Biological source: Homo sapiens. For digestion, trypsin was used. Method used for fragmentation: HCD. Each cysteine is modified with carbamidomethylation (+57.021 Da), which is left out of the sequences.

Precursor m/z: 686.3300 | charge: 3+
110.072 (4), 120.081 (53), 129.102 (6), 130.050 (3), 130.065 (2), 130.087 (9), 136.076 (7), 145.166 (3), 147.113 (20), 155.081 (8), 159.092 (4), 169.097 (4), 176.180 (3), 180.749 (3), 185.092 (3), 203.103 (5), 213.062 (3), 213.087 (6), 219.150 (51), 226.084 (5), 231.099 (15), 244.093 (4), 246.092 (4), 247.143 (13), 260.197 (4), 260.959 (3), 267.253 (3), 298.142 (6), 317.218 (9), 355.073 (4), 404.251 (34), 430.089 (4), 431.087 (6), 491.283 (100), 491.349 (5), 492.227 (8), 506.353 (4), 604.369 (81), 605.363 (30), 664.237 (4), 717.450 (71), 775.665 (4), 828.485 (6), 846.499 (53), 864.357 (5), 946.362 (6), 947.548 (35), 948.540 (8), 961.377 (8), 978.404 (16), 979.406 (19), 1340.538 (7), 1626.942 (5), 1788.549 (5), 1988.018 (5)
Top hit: VFGGMNEENMTELLSSGLK picked at isotope +1, 90%
Formula: C87H142N22O31S2 | Monoisotopic mass: 2054.9653 Da | Backbone bonds with an ion: 13 of 18 | Stretches of unproven order: V1-F2, G3-M5, N6-E8
Identified fragments:
120.081 imm(F)
129.102 y(1)-H2O
130.087 y(1)-NH3
147.113 y(1)
203.103 int(TE-CO)
213.087 int(TE-H2O)
219.150 a(2)
226.084 int(NE-H2O)
231.099 int(TE)
244.093 int(NE)
246.092 int(MN)
247.143 b(2)
260.197 y(2)
317.218 y(3)
404.251 y(4)
491.283 y(5)
492.227 b(5)
604.369 y(6)
717.450 y(7)
828.485 y(8)-H2O
846.499 y(8)
864.357 b(8)
947.548 y(9)
961.377 b(9)-NH3
978.404 b(9)
979.406 b(9) isotope